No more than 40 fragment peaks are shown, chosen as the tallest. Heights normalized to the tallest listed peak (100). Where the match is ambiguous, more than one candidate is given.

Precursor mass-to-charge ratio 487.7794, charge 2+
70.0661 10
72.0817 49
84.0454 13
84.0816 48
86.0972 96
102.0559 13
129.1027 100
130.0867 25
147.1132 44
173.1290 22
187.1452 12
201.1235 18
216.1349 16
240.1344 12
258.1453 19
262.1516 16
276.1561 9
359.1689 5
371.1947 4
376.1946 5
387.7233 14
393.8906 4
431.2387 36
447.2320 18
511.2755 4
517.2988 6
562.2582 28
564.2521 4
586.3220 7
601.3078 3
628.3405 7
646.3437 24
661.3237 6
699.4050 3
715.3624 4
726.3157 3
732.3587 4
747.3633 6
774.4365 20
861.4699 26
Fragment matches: y1 +K 147.1132 | y2 +E 276.1561 | y4 +QI 517.2988 | y5 +E 646.3437 | y6 +K 774.4365 | y6++ 387.7233 | y7 +S 861.4699 | y7++ 431.2387 | b2 +LS 201.1235 | b5 +KEQ 586.3220 | b6 +I 699.4050 | y1-H2O 129.1027 | y1-NH3 130.0867 | y2-H2O 258.1453 | a2 173.1290 | internal SK 216.1349 | internal EQI 371.1947 | Imm-E-H2O 84.0454 | Imm-K-NH3 84.0816 | Imm-L/I 86.0972 | Imm-E 102.0559
Likeliest peptide: LSKEQIEK
Confidence: 99%
Not ruled out: none found
Molecular formula: C42H75N11O15 | Theoretical neutral mass: 973.5444 Da | Bonds covered: 7 of 7 | Measured neutral mass: 973.544 Da

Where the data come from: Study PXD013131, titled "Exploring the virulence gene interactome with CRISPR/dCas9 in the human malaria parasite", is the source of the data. The biological source of the sample is Plasmodium falciparum 3D7. Conditions of this sample: strain: 3D7. The sample was digested using trypsin. The spectra come from Q Exactive HF-X, and fragmentation was by HCD.